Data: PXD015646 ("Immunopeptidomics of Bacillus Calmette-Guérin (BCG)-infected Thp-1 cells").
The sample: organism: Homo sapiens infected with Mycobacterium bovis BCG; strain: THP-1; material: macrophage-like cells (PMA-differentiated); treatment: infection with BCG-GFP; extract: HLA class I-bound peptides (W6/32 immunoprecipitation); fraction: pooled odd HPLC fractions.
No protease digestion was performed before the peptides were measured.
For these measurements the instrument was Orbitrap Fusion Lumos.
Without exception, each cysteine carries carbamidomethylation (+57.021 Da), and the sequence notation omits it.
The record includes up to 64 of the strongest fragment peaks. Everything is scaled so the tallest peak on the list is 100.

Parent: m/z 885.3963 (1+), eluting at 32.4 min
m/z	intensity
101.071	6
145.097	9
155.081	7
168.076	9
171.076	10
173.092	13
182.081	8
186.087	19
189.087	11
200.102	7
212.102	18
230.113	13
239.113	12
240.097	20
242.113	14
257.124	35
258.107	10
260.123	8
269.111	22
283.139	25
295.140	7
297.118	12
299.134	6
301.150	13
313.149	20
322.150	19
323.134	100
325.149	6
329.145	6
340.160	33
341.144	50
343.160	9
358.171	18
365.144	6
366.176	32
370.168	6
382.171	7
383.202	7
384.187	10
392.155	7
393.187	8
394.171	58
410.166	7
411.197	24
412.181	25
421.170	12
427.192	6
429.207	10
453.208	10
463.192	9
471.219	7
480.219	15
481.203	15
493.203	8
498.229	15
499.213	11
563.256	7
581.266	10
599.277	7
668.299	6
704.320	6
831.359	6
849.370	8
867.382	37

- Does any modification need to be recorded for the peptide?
  No modification to report.

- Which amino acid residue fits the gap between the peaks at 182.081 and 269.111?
  A residue mass of 87.032, that of serine (S), matches the observed gap of 87.030.

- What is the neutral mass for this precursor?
  Neutral mass = 1 × (m/z − 1.00728) = 884.389 Da.

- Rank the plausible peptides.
  QGATASTSY (confident)

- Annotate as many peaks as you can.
  182.081 → y1
269.111 → y2
186.087 → b2
257.124 → b3
358.171 → b4
429.207 → b5
704.320 → b8
340.160 → b4-H2O
341.144 → b4-NH3
411.197 → b5-H2O
412.181 → b5-NH3
498.229 → b6-H2O
499.213 → b6-NH3
599.277 → b7-H2O
101.071 → a1
867.382 → p-H2O
212.102 → int(GAT-H2O)
230.113 → int(GAT)
242.113 → int(TAS-H2O)
260.123 → int(TAS)
301.150 → int(GATA)

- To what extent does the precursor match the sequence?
  theoretical_mz=885.3949; error=+1.6 ppm.

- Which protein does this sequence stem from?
  Ubiquitin-conjugating enzyme E2 J1 (UBE2J1, Q9Y385, Homo sapiens), residues 219 to 227.

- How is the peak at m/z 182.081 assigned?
  The peak at m/z 182.081 belongs to y1, i.e. the last residue (Y), charge 1+.

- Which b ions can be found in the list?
  b2, b3, b4, b5 and b8.